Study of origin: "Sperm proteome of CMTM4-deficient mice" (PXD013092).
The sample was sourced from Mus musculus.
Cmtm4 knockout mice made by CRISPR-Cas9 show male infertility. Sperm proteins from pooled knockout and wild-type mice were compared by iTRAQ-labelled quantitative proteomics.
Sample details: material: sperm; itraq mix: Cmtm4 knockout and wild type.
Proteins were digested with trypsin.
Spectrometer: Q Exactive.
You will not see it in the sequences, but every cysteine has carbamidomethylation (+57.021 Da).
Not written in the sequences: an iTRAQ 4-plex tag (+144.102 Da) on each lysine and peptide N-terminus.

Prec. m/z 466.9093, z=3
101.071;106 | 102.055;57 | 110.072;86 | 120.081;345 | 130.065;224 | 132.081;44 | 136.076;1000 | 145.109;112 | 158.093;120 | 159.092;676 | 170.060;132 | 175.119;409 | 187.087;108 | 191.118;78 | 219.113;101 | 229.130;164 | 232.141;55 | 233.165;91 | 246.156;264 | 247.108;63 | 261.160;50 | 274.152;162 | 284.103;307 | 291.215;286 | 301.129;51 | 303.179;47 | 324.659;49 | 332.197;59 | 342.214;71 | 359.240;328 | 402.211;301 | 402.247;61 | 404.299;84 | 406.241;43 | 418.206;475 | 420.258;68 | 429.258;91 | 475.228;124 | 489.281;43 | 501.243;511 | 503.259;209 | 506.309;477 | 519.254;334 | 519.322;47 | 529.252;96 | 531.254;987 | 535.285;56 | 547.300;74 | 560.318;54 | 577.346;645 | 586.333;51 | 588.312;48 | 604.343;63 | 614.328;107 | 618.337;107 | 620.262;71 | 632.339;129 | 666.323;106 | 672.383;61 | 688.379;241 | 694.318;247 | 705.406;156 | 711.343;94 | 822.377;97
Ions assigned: 175.119 is y1 | 246.156 is y2 | 359.240 is y3 | 506.309 is y4 | 577.346 is y5 | 705.406 is y6 | 274.152 is b1 | 402.211 is b2 | 531.254 is b3 | 694.318 is b4 | 822.377 is b5 | 158.093 is y1-NH3 | 229.130 is y2-NH3 | 342.214 is y3-NH3 | 489.281 is y4-NH3 | 560.318 is y5-NH3 | 688.379 is y6-NH3 | 503.259 is a3 | 666.323 is a4 | 191.118 is int AF-CO | 219.113 is int AF | 233.165 is int FL-CO | 261.160 is int FL | 332.197 is int AFL | 101.071 is imm Q | 102.055 is imm E | 120.081 is imm F | 136.076 is imm Y | 145.109 is cleaved tag
Candidate peptides:
  EQEYQAFLAR | 99%
Theoretical neutral mass: 1397.7061 Da
Precursor mass error: -0.0 ppm
Backbone bonds with an ion: 9 of 9
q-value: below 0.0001
Neutral mass: 1397.706 Da
Order not fixed by the main ion series: none